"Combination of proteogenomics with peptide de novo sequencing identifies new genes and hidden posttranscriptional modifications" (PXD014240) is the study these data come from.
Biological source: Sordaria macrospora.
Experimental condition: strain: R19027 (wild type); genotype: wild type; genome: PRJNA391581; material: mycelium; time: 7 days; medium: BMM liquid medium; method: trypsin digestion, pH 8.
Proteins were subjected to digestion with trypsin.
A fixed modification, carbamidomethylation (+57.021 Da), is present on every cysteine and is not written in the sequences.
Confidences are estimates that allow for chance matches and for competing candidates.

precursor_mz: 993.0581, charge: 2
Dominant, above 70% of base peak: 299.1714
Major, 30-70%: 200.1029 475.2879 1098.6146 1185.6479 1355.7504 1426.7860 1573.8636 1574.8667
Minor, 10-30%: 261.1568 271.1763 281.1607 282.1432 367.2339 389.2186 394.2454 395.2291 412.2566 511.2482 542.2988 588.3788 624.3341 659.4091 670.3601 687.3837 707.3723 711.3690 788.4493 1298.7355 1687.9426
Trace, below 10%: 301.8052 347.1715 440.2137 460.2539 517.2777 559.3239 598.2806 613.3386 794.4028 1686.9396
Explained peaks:
b3+ 299.1714
y11+ 1185.6479
y13+ 1355.7504
y15+ isotope 1574.8667
y4+ 475.2879
y14+ 1426.7860
b2+ 200.1029
y15+ 1573.8636
b4-NH3+ 395.2291
y2+ 261.1568
b4+ 412.2566
y6+ 659.4091
b5-NH3+ 542.2988
int(PNVEAI) 624.3341
y7+ 788.4493
b3-NH3+ 282.1432
b3-H2O+ 281.1607
y12+ 1298.7355
int(PNVEA) 511.2482
int(IFAG) 389.2186
b4-H2O+ 394.2454
b7-NH3+ 670.3601
b7+ 687.3837
a3+ 271.1763
y5+ 588.3788
b5+ 559.3239
y16+ 1686.9396
b6-NH3+ 613.3386
int(PNVE) 440.2137
Suggested sequence: QAVIFAGLSPNVEAITINK
ID confidence: confident
Close rivals: none in contention
Mods: none
Formula: C90H149N23O27
Calculated mass: 1984.0993 Da
Mass error: +1.2 ppm
Explained intensity: 80%
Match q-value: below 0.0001
Source protein: acetyl-CoA C-acetyltransferase (SMACR_04779, A0A8S9A127)
Protein positions: 102-120
Protein's organism: Sordaria macrospora